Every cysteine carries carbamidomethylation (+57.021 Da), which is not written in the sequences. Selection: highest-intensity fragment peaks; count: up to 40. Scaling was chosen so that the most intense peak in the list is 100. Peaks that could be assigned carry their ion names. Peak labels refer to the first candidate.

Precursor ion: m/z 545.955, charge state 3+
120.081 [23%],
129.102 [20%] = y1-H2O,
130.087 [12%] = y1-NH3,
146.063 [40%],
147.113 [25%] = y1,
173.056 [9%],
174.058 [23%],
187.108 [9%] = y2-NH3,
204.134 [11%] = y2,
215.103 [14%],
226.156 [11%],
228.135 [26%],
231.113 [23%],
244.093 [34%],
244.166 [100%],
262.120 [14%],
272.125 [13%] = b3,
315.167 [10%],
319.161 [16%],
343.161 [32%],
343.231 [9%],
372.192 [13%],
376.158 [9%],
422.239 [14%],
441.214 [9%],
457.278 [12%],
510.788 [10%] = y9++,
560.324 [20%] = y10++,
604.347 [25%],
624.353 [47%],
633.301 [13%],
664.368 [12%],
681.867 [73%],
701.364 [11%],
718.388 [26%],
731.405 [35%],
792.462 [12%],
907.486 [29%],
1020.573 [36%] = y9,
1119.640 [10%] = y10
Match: AAESASVKIHAQ[Deamidated]THGK
Estimated probability: 50%

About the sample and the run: The sample is from Psylliodes chrysocephalus. For digestion, trypsin was used. Instrument: Q Exactive, HCD.